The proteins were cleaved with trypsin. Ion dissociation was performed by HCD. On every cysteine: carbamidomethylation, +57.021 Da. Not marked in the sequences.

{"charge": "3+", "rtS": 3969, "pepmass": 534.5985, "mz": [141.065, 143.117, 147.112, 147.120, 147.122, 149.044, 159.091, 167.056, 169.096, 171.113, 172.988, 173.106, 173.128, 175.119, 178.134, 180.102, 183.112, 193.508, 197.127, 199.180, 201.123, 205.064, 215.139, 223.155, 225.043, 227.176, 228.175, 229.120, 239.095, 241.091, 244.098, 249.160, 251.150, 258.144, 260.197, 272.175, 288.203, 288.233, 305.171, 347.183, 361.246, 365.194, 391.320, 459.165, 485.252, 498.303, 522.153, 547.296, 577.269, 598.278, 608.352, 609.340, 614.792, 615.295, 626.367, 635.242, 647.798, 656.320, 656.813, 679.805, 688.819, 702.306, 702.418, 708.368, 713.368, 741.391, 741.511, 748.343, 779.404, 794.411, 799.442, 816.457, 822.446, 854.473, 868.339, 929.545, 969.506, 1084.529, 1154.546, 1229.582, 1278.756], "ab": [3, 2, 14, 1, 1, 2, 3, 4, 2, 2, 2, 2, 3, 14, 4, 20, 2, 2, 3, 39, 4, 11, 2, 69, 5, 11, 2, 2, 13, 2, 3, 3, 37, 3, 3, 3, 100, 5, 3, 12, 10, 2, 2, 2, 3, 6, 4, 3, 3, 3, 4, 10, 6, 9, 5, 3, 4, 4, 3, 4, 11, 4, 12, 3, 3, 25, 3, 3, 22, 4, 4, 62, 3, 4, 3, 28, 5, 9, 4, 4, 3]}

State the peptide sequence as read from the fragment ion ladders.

Neutral precursor mass: 1600.774 Da, from m/z 534.5985 at charge 3+.

y series, reading in from the C-terminus, initial value water plus a proton (19.018):
y1 147.112: +128.094 = K
y2 260.197: +113.085 = L/I
y3 361.246: +101.049 = T
y4 498.303: +137.057 = H
y5 626.367: +128.064 = Q
y6 741.391: +115.024 = D
y7 854.473: +113.082 = L/I
y8 969.506: +115.033 = D
y9 1084.529: +115.023 = D
From the last y ion to the intact peptide (MH+): 517.25 = a gap, not read here

Reading, N- to C-terminus: {517.25}DDLDQHTLK (unresolved stretches are given as masses). I and L are not distinguished.

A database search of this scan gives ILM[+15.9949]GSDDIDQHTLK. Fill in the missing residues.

The gap of 517.25 is ILM[+15.9949]GS, calculated 517.257.
Total: 1600.777 Da calculated, 1600.774 Da from the precursor.

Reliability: high, 99%
Peak identities: 147.112: y1 +K, 260.197: y2 +L, 361.246: y3 +T, 498.303: y4 +H, 626.367: y5 +Q, 741.391: y6 +D, 854.473: y7 +I, 969.506: y8 +D, 485.252: y8++, 1084.529: y9 +D, 614.792: y11++ +GS, 227.176: b2 +IL, 608.352: y5-H2O, 609.340: y5-NH3, 305.171: y5-NH3++, 1154.546: y10-NH3, 577.269: y10-H2O++, 679.805: y12-NH3++, 199.180: a2